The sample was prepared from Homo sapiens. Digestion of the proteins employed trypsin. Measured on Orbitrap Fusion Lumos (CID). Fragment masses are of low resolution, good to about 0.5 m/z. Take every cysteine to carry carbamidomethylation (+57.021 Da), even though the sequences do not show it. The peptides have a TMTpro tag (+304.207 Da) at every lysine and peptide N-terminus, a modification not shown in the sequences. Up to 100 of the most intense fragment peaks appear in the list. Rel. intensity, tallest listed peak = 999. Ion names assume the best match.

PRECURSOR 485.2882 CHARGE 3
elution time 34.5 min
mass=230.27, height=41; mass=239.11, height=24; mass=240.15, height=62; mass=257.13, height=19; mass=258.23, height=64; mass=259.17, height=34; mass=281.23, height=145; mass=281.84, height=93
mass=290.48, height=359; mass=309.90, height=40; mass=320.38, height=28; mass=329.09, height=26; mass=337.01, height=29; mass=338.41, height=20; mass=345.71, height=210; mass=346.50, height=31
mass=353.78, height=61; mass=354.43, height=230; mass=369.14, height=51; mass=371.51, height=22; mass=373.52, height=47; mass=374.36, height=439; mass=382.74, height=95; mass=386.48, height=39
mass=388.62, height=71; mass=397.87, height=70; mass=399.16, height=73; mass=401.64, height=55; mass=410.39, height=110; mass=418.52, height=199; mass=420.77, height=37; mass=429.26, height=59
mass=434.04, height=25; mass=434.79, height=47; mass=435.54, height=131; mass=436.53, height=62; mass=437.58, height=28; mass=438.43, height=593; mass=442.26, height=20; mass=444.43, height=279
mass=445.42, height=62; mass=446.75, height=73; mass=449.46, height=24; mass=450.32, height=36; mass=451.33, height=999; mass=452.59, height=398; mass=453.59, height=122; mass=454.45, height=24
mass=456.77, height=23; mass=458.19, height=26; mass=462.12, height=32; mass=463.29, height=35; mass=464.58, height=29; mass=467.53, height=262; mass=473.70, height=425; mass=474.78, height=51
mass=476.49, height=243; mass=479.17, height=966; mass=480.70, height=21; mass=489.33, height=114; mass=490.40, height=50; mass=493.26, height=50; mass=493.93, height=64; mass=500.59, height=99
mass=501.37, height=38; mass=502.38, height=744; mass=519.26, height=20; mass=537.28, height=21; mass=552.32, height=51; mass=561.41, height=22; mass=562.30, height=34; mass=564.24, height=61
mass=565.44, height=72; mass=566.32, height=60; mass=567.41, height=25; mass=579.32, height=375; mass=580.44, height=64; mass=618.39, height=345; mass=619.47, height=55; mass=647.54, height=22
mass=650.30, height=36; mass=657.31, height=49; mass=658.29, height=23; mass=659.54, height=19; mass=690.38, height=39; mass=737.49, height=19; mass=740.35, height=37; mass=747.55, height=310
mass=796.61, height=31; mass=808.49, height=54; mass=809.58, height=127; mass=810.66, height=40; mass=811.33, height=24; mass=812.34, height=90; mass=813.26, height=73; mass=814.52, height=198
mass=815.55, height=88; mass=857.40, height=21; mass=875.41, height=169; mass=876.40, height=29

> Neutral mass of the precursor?
1452.843 Da, i.e. (m/z − 1.00728) × 3.

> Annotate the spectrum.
{"451.33": "y1+", "579.32": "y2+", "290.48": "y2++", "354.43": "y3++", "489.33": "b2+", "618.39": "b3+", "747.55": "b4+", "374.36": "b4++", "875.41": "b5+", "438.43": "b5++", "502.38": "b6++", "418.52": "b1+ or y4++", "490.40": "b2+ isotope", "580.44": "y2+ isotope", "619.47": "b3+ isotope", "876.40": "b5+ isotope"}

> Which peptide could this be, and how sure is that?
LAEEQQK (95%)

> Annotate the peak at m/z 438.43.
m/z 438.43 corresponds to b5++, i.e. the first 5 residues (LAEEQ), charge 2+.

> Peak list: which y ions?
y1, y2 and y3.

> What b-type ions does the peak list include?
b2, b3, b4, b5 and b6.